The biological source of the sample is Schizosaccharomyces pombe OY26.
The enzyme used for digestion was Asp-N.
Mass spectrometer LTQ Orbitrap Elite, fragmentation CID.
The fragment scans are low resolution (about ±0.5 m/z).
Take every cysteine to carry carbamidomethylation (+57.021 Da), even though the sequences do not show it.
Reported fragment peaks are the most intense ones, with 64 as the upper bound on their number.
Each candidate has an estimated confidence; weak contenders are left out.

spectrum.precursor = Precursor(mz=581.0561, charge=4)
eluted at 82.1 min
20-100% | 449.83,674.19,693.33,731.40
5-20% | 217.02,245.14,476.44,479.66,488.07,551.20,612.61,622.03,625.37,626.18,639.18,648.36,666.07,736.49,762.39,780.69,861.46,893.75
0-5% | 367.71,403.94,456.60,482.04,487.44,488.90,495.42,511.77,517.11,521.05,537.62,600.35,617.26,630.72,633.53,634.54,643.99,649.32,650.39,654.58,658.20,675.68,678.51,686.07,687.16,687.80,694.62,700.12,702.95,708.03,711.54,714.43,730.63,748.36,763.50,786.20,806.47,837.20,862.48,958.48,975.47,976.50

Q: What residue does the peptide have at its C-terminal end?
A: Glutamate, symbol E.

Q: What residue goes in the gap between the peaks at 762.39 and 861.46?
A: With a residue mass of 99.07, valine (V) matches the gap of 99.07.

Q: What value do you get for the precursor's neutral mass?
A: Taking the proton mass 1.00728 off the m/z and then multiplying by 4 gives 2320.195 Da.

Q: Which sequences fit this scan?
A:
  DEYKIIVNPINSESAMKKIE (99%)

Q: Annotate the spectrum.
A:
m/z 245.14: b2
m/z 449.83: y12+++
m/z 488.07: b8++ or y13+++
m/z 511.77: y9++
m/z 625.37: y11++
m/z 648.36: y5
m/z 674.19: y12++
m/z 693.33: y18+++
m/z 762.39: b6
m/z 763.50: b6 iso1
m/z 806.47: y7
m/z 861.46: b7
m/z 862.48: b7 iso1
m/z 975.47: b8
m/z 976.50: b8 iso1